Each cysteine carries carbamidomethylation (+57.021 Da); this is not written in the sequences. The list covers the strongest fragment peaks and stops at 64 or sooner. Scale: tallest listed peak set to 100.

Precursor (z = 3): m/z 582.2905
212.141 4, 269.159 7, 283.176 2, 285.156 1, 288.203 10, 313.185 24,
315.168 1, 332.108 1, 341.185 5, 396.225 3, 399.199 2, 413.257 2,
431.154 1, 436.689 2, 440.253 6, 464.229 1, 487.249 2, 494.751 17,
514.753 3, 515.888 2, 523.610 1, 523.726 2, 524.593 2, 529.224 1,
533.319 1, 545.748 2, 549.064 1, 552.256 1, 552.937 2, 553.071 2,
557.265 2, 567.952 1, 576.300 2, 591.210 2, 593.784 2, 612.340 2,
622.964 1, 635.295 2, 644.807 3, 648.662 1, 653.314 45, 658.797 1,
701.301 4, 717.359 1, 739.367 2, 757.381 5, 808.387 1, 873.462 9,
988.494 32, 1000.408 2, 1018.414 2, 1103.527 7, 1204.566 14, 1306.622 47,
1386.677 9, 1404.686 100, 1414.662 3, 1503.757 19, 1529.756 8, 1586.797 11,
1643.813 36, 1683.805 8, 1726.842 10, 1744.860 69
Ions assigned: 288.203 is y2, 313.185 is a4, 332.108 is internal TDD, 341.185 is b4, 440.253 is b5, 494.751 is y7^2, 514.753 is b10^2, 552.256 is y8^2, 576.300 is prec-H2O^3, 593.784 is y9-H2O^2, 644.807 is y10-NH3^2, 653.314 is y10^2, 717.359 is y5, 739.367 is b8-H2O, 757.381 is b8, 873.462 is y6, 988.494 is y7, 1103.527 is y8, 1204.566 is y9, 1386.677 is y11-H2O, 1404.686 is y11, 1503.757 is y12, 1586.797 is y13, 1643.813 is y14, 1744.860 is prec
Best hit: TGT(-18.01)VVTTDDRNWELR - toss-up or T(-18.01)GTVVTTDDRNWELR - long shot
These differ only in where the modification sits.
Taxon: Caulobacter vibrioides
Precursor neutral mass: 1743.850 Da

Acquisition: Sample from Caulobacter vibrioides NA1000. Recorded for this sample: strain: NA1000; material: whole cells. Proteins were subjected to digestion with trypsin. Instrument for these spectra: timsTOF Pro.